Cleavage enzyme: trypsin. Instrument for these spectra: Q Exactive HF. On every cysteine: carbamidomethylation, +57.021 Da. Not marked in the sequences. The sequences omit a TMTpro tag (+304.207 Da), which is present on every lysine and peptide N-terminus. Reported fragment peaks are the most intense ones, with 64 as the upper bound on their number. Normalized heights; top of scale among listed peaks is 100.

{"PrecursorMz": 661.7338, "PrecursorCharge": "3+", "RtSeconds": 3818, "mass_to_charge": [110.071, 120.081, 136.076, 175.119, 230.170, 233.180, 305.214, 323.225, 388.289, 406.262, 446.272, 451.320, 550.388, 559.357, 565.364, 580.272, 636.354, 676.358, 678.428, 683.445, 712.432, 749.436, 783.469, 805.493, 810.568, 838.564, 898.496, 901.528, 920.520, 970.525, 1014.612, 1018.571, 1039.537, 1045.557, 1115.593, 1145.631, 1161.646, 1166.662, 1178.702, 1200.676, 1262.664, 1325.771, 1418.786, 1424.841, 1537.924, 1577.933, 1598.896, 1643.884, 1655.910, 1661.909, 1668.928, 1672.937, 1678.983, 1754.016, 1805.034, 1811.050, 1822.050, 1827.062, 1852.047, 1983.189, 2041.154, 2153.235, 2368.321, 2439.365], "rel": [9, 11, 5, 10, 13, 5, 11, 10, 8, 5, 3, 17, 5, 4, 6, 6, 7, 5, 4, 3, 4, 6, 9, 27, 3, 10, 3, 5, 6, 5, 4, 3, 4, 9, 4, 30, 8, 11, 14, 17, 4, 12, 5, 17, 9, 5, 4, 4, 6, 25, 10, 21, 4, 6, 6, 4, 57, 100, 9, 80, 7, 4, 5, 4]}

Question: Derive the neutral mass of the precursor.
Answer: Evaluating 3 × (m/z − 1.00728) gives 1982.180 Da.

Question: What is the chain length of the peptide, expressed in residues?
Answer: Length: 12 residues.

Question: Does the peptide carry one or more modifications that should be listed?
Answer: No, none.

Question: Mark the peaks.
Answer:
ion	m/z
y1	175.119
y4	446.272
y5	559.357
y7	805.493
y8	920.520
y10	1145.631
y11	1577.933
b1	406.262
b2	838.564
b5	1178.702
b6	1325.771
b7	1424.841
b8	1537.924
a2	810.568
precursor	1983.189
imm F	120.081
cleaved tag	305.214

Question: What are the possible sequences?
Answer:
1. TKPQDFVILASR - 99%

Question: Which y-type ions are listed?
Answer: y1, y4, y5, y7, y8, y10 and y11.

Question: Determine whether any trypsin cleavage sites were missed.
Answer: Zero.

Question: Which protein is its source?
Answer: Acyl-coenzyme A thioesterase 11 (Acot11, F1LX28), residues 483 to 494.